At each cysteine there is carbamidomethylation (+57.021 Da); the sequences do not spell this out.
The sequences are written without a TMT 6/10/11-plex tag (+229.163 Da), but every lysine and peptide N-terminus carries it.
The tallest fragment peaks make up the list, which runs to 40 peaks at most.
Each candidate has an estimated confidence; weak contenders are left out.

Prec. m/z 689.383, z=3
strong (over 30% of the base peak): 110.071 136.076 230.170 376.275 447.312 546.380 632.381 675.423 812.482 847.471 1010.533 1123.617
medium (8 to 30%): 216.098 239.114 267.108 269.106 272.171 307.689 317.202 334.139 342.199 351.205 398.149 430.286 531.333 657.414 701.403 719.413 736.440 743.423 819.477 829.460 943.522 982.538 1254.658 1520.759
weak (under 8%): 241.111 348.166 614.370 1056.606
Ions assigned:
* 847.47 = b6
* 1010.53 = b7
* 675.42 = y4
* 447.31 = y2
* 546.38 = y3
* 812.48 = y5
* 136.08 = immonium Y
* 230.17 = tag ion
* 110.07 = immonium H
* 1123.62 = b8
* 376.28 = y1
* 632.38 = b4
* 1254.66 = b9
* 719.41 = b5
* 531.33 = b3
* 943.52 = y6
* 982.54 = a7
* 430.29 = b2
* 267.11 = int. HE
* 701.40 = b5-H2O
* 829.46 = b6-H2O
* 819.48 = a6
* 269.11 = int. MH
* 398.15 = int. MHE
* 317.20 = b1
* 1520.76 = b11
* 657.41 = y4-H2O
* 239.11 = int. HE-CO
* 216.10 = int. SQ
* 1056.61 = y7
* 614.37 = b4-H2O
* 241.11 = int. MH-CO
Likeliest peptide: SLTTSQYLMHEVAK (prob. 99%)
Modifications: only the fixed ones; Formula: C86[13C]8H154N20[15N]2O27S; Calculated mass: 2065.1284 Da; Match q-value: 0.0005; Protein's organism: Mus musculus; Observed mass: 2065.127 Da

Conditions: The sample material stems from Mus musculus. The sample: strain: C57BL/6J; genotype: wild type. Proteins were subjected to digestion with trypsin. The peptides were measured on Orbitrap Fusion Lumos.